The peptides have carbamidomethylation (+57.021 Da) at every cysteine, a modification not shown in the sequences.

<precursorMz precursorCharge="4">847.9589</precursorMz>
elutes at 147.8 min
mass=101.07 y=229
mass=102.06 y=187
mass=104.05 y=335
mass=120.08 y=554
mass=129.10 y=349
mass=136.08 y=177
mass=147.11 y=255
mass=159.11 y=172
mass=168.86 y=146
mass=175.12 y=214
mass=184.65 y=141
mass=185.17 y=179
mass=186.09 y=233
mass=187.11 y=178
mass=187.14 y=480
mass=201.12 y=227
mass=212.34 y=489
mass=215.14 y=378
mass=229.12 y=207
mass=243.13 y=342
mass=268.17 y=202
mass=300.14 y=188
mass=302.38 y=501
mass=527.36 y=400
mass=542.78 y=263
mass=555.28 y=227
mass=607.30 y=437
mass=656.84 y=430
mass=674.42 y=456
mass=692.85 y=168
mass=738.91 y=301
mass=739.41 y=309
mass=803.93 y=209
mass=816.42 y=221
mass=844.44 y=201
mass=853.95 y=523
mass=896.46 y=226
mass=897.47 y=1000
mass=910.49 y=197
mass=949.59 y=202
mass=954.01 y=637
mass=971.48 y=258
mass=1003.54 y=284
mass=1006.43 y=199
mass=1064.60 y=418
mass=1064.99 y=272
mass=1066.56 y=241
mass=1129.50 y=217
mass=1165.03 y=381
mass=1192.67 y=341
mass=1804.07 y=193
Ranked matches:
1. VSMPTENIVLEVAVLSTEGQVQDFKFPLGLK, 0.90
Modified residues: none | Theoretical neutral mass: 3387.8000 Da | Error: +1.9 ppm | Share of listed intensity explained: 62% | Cleavages seen: 14 of 30 | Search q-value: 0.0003 | Species: Mus musculus | Order taken from the database: V1-S2, M3-V9, L10-A13, T17-E18, G19-V21, F24-K25, P27-L28, G29-L30
Matched peaks: 897.47 -> y16^2 | 954.01 -> y17^2 | 120.08 -> imm F | 853.95 -> y15^2 | 674.42 -> y6 | 1064.60 -> y9 | 527.36 -> y5 | 215.14 -> internal LE-CO | 129.10 -> y1-H2O | 243.13 -> internal LE | 1192.67 -> y10 | 104.05 -> imm M | 739.41 -> y13^2 M+1 | 738.91 -> y13^2 | 1003.54 -> y18^2 | 971.48 -> b9 | 147.11 -> y1 | 1066.56 -> b10-H2O | 186.09 -> internal GQ | 101.07 -> imm Q | 555.28 -> internal PTENI | 201.12 -> internal LS | 229.12 -> internal EV | 268.17 -> internal PLG | 949.59 -> y8 | 300.14 -> b3-H2O | 102.06 -> imm E | 187.11 -> b2 | 159.11 -> y3^2

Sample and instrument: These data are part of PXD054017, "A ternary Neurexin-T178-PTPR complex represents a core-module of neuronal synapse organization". Species listed for the study: Mus musculus and Rattus norvegicus. Recorded for this sample: material: brain membrane fraction; treatment: none (input membranes); method: Q Exactive HF-X, HCD top25. The protease used was trypsin. The fragmentation method was HCD.